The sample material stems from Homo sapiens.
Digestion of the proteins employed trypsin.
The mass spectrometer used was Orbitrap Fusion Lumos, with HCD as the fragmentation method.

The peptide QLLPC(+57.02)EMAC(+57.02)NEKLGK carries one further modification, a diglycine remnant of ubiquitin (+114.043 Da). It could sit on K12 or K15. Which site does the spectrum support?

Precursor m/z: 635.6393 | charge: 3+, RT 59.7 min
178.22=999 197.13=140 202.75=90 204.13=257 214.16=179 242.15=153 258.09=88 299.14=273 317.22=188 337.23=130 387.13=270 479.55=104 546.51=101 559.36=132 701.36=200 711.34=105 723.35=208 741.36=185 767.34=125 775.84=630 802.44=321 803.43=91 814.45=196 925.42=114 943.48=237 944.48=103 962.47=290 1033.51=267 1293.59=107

The modification resides on K12; written in full, QLLPC(+57.02)EMAC(+57.02)NEK(+114.04)LGK. y2 at 204.13 and y3 at 317.22: consistent with K12, not with K15.

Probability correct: 99%
Peaks accounted for: y2 = 204.13 | y3 = 317.22 | y4 = 559.36 | y6 = 802.44 | y7 = 962.47 | y8 = 1033.51 | y10 = 1293.59 | y12^2 = 775.84 | b2 = 242.15 | b6 = 741.36 | b3-18 = 337.23 | b6-18 = 723.35 | b8-18 = 925.42 | a2 = 214.16 | internal-PC(+57.02) = 258.09 | internal-PC(+57.02)E = 387.13